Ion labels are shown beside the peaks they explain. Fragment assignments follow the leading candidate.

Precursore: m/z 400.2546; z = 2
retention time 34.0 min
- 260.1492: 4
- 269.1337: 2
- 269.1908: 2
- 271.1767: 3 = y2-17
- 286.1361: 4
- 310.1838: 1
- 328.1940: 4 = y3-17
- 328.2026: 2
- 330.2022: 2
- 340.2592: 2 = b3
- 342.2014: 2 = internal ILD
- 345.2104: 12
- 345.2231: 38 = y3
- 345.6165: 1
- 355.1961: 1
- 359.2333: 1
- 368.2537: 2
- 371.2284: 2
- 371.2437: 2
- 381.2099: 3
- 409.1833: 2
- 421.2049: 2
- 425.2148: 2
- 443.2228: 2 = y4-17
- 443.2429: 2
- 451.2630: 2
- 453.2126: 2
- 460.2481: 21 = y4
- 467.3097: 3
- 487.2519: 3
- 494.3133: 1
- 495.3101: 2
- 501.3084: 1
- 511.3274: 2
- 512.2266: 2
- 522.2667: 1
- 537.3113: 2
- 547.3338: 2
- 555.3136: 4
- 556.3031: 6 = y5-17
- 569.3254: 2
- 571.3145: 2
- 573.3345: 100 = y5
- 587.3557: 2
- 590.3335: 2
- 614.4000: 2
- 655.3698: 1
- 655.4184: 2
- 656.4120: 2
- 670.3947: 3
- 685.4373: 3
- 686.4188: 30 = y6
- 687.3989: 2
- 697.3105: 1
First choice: IILDGLR - probable, 95%
Elemental formula: C36H66N10O10; Monoisotopic mass: 798.4963 Da; Protein: Transposase (CCNA_00661, A0A0H3C6B3); Protein positions: 55-61; Species: Caulobacter vibrioides

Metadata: Sampled organism(s): Caulobacter vibrioides NA1000. Experimental condition: strain: NA1000; medium: PYE. Cleaved with trypsin. The instrument in this experiment was timsTOF Pro.